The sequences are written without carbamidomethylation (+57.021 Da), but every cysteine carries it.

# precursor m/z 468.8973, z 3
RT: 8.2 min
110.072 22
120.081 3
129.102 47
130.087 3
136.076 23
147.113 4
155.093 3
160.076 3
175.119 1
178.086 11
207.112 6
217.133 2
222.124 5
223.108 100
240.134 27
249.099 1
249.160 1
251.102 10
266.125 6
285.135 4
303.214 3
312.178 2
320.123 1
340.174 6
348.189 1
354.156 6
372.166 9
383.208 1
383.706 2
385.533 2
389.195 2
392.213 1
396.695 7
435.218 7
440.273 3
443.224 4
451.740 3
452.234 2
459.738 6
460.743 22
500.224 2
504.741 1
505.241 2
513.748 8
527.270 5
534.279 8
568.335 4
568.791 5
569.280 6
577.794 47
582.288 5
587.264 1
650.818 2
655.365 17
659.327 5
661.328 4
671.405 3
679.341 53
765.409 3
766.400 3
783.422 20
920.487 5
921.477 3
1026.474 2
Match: SYSFHQSQHRK
Match confidence: almost certain
Mods: none
Molecular formula: C61H89N21O18
Calculated mass: 1403.6694 Da
Mass error: +0.4 ppm
Explained intensity: 69%
Bonds covered: 10 of 10
From protein: Periphilin-1 (PPHLN1, Q8NEY8)
Location: 161-171
Organism: Homo sapiens
What each peak is: y1 = 147.113, y2 = 303.214, y3 = 440.273, y4 = 568.335, y5 = 655.365, y6 = 783.422, y6^2+ = 392.213, y7 = 920.487, y7^2+ = 460.743, y8^2+ = 534.279, y9^2+ = 577.794, y9^3+ = 385.533, y10^2+ = 659.327, b2 = 251.102, y1-18 = 129.102, y1-17 = 130.087, y6-18 = 765.409, y6-17 = 766.400, y6-18^2+ = 383.208, y6-17^2+ = 383.706, y7-18^2+ = 451.740, y7-17^2+ = 452.234, y9-18^2+ = 568.791, y9-17^2+ = 569.280, y10-17^2+ = 650.818, b3-18 = 320.123, a2 = 223.108, internal HQ = 266.125, internal FH = 285.135, internal SFH-18 = 354.156, internal SFH = 372.166, internal SFHQ = 500.224, immonium H = 110.072, immonium F = 120.081, immonium Y = 136.076

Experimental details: Source species: Homo sapiens. Conditions of this sample: strain: U2OS; treatment: hydroxyurea; time: 24 h; extract: His10-SUMO-2 conjugate purification (denaturing). Cleaved with trypsin. Fragmentation mode: HCD.